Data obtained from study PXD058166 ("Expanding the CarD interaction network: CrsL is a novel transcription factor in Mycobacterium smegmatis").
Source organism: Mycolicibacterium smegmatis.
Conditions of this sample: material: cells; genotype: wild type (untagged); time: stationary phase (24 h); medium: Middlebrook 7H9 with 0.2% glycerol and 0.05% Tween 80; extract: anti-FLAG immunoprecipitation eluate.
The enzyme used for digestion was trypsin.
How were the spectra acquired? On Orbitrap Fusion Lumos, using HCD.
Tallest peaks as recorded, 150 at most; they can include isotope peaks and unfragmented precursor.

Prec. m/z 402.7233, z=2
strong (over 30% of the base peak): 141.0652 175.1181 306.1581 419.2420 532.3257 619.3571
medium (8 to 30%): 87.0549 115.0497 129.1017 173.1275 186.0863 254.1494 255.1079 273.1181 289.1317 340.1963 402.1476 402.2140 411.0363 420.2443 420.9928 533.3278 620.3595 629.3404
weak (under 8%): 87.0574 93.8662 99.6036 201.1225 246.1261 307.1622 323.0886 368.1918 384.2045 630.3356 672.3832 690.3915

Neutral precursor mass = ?
803.432 Da, the result of (m/z minus 1.00728) times 2.

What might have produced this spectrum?
GGASILMR
Certainty: 99%
Not ruled out: none in contention

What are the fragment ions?
a2 87.0549; b2 115.0497; SI-CO internal 173.1275; y1 175.1181; b3 186.0863; SI internal 201.1225; b4-H2O 255.1079; b4 273.1181; y2-NH3 289.1317; y2 306.1581; y2 13C 307.1622; b5-H2O 368.1918; y3 419.2420; y3 13C 420.2443; y4 532.3257; y4 13C 533.3278; y5 619.3571; y5 13C 620.3595; y6-H2O 672.3832; y6 690.3915

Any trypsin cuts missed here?
Zero.

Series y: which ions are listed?
y1, y2, y3, y4, y5 and y6.

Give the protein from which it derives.
Rmt4 (rmt4, Q2YHI1), residues 103 to 110 (shared; other genes: 1).

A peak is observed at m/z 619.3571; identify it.
m/z 619.3571 is assigned as y5, that is, the last 5 residues (SILMR), charge 1+.